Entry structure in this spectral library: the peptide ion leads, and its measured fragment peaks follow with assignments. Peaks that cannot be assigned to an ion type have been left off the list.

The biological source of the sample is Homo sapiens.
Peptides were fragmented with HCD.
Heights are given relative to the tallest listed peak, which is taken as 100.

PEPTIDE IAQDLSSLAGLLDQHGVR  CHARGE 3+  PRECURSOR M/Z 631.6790
157.134	43	a2
173.129	12	internal LS-28
175.119	17	y1
183.113	7	internal LS-18
185.129	30	b2
200.103	11	internal AQ
201.124	22	internal LS
229.118	14	internal DL
242.150	9	internal LAG
244.093	23	internal QD
270.145	19	internal LSS-18
288.156	8	internal LSS
313.188	6	b3
315.130	25	internal AQD
331.209	33	y3
342.203	5	internal LLD
357.178	12	internal QDL
359.191	5	internal SSLA
412.723	15	y7^2
428.216	12	b4
468.269	30	y4
497.776	22	y9^2
533.295	27	y10^2
579.301	16	y5-17
589.840	10	y11^2
596.327	64	y5
633.352	15	y12^2
676.867	22	y13^2
711.354	71	y6
733.412	11	y14^2
790.924	12	y15^2
824.439	72	y7
845.951	8	y16-18^2
846.444	13	y16-17^2
890.470	7	y17^2
937.524	22	y8
994.544	100	y9
1065.582	71	y10
1178.668	10	y11
1265.704	8	y12
1352.731	10	y13
Confidence: 0.99

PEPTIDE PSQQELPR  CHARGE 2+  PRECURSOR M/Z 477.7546
157.097	19	a2
157.109	1	y1-18
167.082	2	b2-18
175.119	7	y1
185.092	18	b2
198.087	1	internal SQ-18
216.098	4	internal SQ
255.146	8	y2-17
257.123	1	internal QQ
272.172	30	y2
295.139	15	b3-18
313.151	5	b3
376.706	21	y6-18^2
385.256	18	y3
385.710	1	y6^2
420.714	3	y7-17^2
429.229	1	y7^2
441.212	5	b4
468.748	7	precursor-18^2
469.243	13	precursor-17^2
473.202	1	internal SQQE
496.288	2	y4-18
514.300	25	y4
570.252	4	b5
624.344	4	y5-18
625.335	3	y5-17
642.359	46	y5
683.335	3	b6
752.410	6	y6-18
753.391	13	y6-17
770.416	44	y6
839.441	8	y7-18
840.424	11	y7-17
857.448	100	y7
Confidence: 0.99

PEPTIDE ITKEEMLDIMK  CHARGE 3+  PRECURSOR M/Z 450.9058
129.103	100	y1-18
130.087	17	y1-17
147.113	35	y1
187.144	12	a2
201.124	10	internal LD-28
212.140	10	internal TK-18
215.139	7	b2
229.119	14	internal LD
230.150	32	internal TK
240.134	6	internal KE-18
258.145	3	internal KE
259.092	4	internal EE
260.143	6	y2-18
278.154	47	y2
341.183	8	internal TKE-18
342.203	9	internal LDI
359.192	16	internal TKE
360.157	7	internal MLD
390.134	6	internal EEM
391.237	32	y3
472.282	4	b4
488.237	7	internal TKEE
506.265	59	y4
518.229	7	internal KEEM
560.276	6	y9-17^2
568.789	30	y9^2
601.326	13	b5
610.309	11	y10-18^2
619.318	72	y10^2
714.343	7	b6-18
732.360	22	b6
750.389	21	y6
861.423	7	y7-18
879.433	30	y7
942.468	3	b8-18
960.470	18	b8
990.466	14	y8-18
1008.475	96	y8
Confidence: 0.99